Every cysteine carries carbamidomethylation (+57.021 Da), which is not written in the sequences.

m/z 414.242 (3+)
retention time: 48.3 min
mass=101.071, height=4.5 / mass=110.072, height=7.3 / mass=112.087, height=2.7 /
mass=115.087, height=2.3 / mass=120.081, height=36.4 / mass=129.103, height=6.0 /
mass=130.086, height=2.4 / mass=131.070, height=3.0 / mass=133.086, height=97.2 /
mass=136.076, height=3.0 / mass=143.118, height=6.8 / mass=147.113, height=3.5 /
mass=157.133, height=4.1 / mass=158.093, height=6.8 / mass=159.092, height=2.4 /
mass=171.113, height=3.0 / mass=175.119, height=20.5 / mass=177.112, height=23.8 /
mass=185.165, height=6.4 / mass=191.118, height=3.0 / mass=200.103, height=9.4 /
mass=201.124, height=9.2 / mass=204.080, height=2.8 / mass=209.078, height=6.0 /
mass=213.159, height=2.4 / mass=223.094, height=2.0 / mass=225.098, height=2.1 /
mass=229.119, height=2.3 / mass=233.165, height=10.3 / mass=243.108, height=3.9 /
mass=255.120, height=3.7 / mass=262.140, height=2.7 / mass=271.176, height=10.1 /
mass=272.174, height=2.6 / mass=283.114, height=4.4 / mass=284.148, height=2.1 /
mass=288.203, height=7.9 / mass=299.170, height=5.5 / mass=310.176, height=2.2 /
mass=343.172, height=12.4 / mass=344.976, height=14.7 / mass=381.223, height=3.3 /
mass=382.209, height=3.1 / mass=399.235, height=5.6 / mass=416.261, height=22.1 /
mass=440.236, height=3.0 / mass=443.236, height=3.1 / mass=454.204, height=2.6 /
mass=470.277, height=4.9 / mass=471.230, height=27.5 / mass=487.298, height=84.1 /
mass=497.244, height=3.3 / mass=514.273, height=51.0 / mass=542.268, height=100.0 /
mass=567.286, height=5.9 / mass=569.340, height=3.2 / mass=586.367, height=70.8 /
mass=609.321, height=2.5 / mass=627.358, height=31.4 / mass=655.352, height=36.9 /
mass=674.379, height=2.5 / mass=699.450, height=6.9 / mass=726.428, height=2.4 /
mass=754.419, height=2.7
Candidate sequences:
1. RADAGAIVAQLR, 99%
Mods: none; Theoretical neutral mass: 1239.7048 Da; Backbone bonds with an ion: 8 of 11; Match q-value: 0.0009
Fragment assignments:
mass=101.071, height=4.5 = imm. Q / mass=110.072, height=7.3 = none / mass=112.087, height=2.7 = imm. R-NH3 /
mass=115.087, height=2.3 = none / mass=120.081, height=36.4 = none / mass=129.103, height=6.0 = none /
mass=130.086, height=2.4 = none / mass=131.070, height=3.0 = none / mass=133.086, height=97.2 = none /
mass=136.076, height=3.0 = none / mass=143.118, height=6.8 = internal VA-CO / mass=147.113, height=3.5 = none /
mass=157.133, height=4.1 = none / mass=158.093, height=6.8 = y1-NH3 / mass=159.092, height=2.4 = none /
mass=171.113, height=3.0 = internal VA / mass=175.119, height=20.5 = y1 / mass=177.112, height=23.8 = none /
mass=185.165, height=6.4 = internal IV-CO / mass=191.118, height=3.0 = none / mass=200.103, height=9.4 = internal AQ /
mass=201.124, height=9.2 = none / mass=204.080, height=2.8 = none / mass=209.078, height=6.0 = none /
mass=213.159, height=2.4 = internal IV / mass=223.094, height=2.0 = none / mass=225.098, height=2.1 = none /
mass=229.119, height=2.3 = none / mass=233.165, height=10.3 = none / mass=243.108, height=3.9 = none /
mass=255.120, height=3.7 = none / mass=262.140, height=2.7 = none / mass=271.176, height=10.1 = y2-NH3 /
mass=272.174, height=2.6 = none / mass=283.114, height=4.4 = none / mass=284.148, height=2.1 = none /
mass=288.203, height=7.9 = y2 / mass=299.170, height=5.5 = internal VAQ / mass=310.176, height=2.2 = none /
mass=343.172, height=12.4 = b3 / mass=344.976, height=14.7 = none / mass=381.223, height=3.3 = none /
mass=382.209, height=3.1 = none / mass=399.235, height=5.6 = y3-NH3 / mass=416.261, height=22.1 = y3 /
mass=440.236, height=3.0 = none / mass=443.236, height=3.1 = a5 / mass=454.204, height=2.6 = b5-NH3 /
mass=470.277, height=4.9 = y4-NH3 / mass=471.230, height=27.5 = b5 / mass=487.298, height=84.1 = y4 /
mass=497.244, height=3.3 = none / mass=514.273, height=51.0 = a6 / mass=542.268, height=100.0 = b6 /
mass=567.286, height=5.9 = none / mass=569.340, height=3.2 = y5-NH3 / mass=586.367, height=70.8 = y5 /
mass=609.321, height=2.5 = none / mass=627.358, height=31.4 = a7 / mass=655.352, height=36.9 = b7 /
mass=674.379, height=2.5 = none / mass=699.450, height=6.9 = y6 / mass=726.428, height=2.4 = a8 /
mass=754.419, height=2.7 = b8

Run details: Proteins were digested with trypsin. The mass spectrometer used was Q Exactive HF, with HCD as the fragmentation method.